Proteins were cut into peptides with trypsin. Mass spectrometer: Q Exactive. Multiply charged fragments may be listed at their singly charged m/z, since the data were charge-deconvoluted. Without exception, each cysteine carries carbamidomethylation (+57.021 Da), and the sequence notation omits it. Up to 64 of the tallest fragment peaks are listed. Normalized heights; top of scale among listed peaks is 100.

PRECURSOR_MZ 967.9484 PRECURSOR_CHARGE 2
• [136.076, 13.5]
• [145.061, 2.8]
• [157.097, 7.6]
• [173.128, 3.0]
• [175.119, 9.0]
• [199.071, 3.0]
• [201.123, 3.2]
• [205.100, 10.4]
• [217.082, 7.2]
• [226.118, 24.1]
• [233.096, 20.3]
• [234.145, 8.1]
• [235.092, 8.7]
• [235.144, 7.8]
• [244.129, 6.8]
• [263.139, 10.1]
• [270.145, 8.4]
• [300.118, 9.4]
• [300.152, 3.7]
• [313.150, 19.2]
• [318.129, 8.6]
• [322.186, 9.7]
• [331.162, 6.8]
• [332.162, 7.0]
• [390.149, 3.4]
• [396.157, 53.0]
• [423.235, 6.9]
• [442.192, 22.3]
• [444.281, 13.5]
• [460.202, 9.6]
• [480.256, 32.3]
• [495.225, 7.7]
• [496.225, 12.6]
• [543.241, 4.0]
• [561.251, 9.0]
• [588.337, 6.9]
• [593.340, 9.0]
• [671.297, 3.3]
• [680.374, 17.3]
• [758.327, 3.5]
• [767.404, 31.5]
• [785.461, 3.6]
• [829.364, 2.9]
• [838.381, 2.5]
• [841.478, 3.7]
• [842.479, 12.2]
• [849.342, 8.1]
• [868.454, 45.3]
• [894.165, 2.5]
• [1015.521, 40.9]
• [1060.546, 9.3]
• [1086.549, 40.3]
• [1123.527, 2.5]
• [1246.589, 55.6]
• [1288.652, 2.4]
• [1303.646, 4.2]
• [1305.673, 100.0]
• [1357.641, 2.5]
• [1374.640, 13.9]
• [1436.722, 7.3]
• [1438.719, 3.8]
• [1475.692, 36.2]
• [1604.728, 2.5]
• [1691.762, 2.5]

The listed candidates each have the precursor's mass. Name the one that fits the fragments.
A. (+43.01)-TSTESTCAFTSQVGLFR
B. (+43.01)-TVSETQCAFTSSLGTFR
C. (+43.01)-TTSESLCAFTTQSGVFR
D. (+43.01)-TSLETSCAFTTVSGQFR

The answer is B. Count of matched b and y ions: 3 for A, 21 for B, 3 for C and 3 for D.

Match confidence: 90%
Peak annotations: 145.06 [b1], 173.13 [int SL-CO], 175.12 [y1], 199.07 [int SE-H2O], 201.12 [int SL], 217.08 [int SE], 226.12 [b2-H2O], 244.13 [b2], 300.12 [int SET-H2O], 313.15 [b3-H2O], 318.13 [int SET], 322.19 [y2], 331.16 [b3], 423.24 [y3], 442.19 [b4-H2O], 460.20 [b4], 480.26 [y4], 543.24 [b5-H2O], 561.25 [b5], 593.34 [y5], 671.30 [b6-H2O], 680.37 [y6], 767.40 [y7], 849.34 [b7], 868.45 [y8], 1015.52 [y9], 1086.55 [y10], 1246.59 [y11], 1374.64 [y12], 1475.69 [y13], 1604.73 [y14], 1691.76 [y15]